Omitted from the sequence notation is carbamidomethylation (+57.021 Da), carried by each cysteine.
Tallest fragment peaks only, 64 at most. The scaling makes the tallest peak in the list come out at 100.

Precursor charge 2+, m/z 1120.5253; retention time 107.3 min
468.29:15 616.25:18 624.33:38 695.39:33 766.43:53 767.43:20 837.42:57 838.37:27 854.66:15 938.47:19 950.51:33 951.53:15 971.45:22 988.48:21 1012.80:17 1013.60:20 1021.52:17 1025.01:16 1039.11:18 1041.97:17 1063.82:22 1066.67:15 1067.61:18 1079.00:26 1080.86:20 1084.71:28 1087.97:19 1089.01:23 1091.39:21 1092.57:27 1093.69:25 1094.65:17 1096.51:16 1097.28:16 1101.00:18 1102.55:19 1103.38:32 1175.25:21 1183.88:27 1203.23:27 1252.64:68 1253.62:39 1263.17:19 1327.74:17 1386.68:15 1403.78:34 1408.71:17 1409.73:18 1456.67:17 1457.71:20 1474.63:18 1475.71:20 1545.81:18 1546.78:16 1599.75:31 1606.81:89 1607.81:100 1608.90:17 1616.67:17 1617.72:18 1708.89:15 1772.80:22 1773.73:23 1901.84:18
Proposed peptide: NTGMETPTGVCAALAAAGVQPHS (very strong)
Modified residues: only the fixed ones
Elemental formula: C92H150N28O33S2
Error: -0.0 ppm
Bond coverage: 13 of 22
Protein match: Monocyte differentiation antigen CD14 (CD14, P08571)
Annotated peaks:
468.29 y4
616.25 b6-H2O
624.33 y6
695.39 y7
766.43 y8
767.43 y8 13C
837.42 y9
838.37 y9 13C
854.66 y18++
950.51 y10
951.53 y10 13C
971.45 b10-NH3
988.48 b10
1021.52 y11
1063.82 y22++
1092.57 y12
1252.64 y13
1253.62 y13 13C
1386.68 b14-NH3
1403.78 b14
1408.71 y15
1409.73 y15 13C
1456.67 b15-H2O
1457.71 b15-NH3
1474.63 b15
1475.71 b15 13C
1545.81 b16
1546.78 b16 13C
1599.75 b17-NH3
1606.81 y17
1607.81 y17 13C
1616.67 b17
1617.72 b17 13C
1772.80 b19
1773.73 b19 13C

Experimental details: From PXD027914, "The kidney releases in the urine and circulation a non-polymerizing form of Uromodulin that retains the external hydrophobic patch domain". This one is from Homo sapiens. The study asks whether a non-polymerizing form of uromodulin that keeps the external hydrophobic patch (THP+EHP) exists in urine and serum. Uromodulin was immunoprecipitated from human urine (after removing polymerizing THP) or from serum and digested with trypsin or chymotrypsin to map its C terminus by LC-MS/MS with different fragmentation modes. Sample conditions: method: Orbitrap Fusion Lumos, trypsin digest, CID. Protein cleavage by trypsin. Which fragmentation method? CID. Fragment tolerance: 0.5 m/z.